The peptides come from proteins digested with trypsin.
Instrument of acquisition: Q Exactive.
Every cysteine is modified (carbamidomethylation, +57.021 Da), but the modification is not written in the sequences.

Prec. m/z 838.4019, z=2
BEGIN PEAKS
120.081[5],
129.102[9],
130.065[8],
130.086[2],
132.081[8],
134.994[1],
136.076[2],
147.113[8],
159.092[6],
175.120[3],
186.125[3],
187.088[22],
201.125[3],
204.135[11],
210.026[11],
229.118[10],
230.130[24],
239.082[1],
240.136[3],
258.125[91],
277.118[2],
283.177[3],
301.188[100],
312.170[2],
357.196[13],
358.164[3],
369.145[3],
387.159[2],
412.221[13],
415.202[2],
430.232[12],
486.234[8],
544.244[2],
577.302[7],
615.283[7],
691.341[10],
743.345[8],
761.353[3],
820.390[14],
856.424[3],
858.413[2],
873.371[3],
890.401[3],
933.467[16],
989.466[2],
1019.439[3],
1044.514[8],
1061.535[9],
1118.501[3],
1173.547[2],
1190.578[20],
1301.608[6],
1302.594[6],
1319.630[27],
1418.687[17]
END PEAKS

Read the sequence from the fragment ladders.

Precursor: m/z 838.4019; charge: 2+; neutral mass: 1674.789 Da.

y series, reading in from the C-terminus, initial value water plus a proton (19.018):
y1 147.113: +128.095 = K
y2 204.135: +57.022 = G
y3 301.188: +97.053 = P
y4 430.232: +129.044 = E
y5 577.302: +147.070 = F
y6 691.341: +114.039 = N
y7 820.390: +129.049 = E
y8 933.467: +113.077 = L/I
y9 1061.535: +128.068 = Q
y10 1190.578: +129.043 = E
y11 1319.630: +129.052 = E
y12 1418.687: +99.057 = V
Last y ion to whole peptide (MH+): 257.11 = possibly A + W, or E + Q (order not shown)

b series, reading in from the N-terminus, initial value a proton (1.007):
b2 258.125: +257.118 = possibly A + W, or E + K, or E + Q (order not shown)
b3 357.196: +99.071 = V
b4 486.234: +129.038 = E
b5 615.283: +129.049 = E
b6 743.345: +128.062 = Q
b7 856.424: +113.079 = L/I

The steps fix {257.118}VEEQLENFEPGK, where a mass stands for residues that they leave open. L is written for L/I.

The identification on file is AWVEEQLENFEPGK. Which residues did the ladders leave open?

AW weighs 257.116, for the gap of 257.118.
The peptide's calculated mass is 1674.789 Da.

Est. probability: 99%
Assignments:
y3	301.188
b2	258.125
y11	1319.630
a2	230.130
y10	1190.578
y12	1418.687
y8	933.467
y7	820.390
b3	357.196
y4-18	412.221
y4	430.232
y2	204.135
int(VE)	229.118
y6	691.341
y1-18	129.102
y9	1061.535
y9-17	1044.514
y1	147.113
b4	486.234
b6	743.345
b5	615.283
y5	577.302
y11-17	1302.594
y11-18	1301.608
imm W	159.092
imm F	120.081
int(VEE)	358.164
b7	856.424
y3-18	283.177
int(VE-28)	201.125
y2-18	186.125
y10-17	1173.547
int(WVEE)	544.244
y1-17	130.086
int(FE)	277.118
int(WVE)	415.202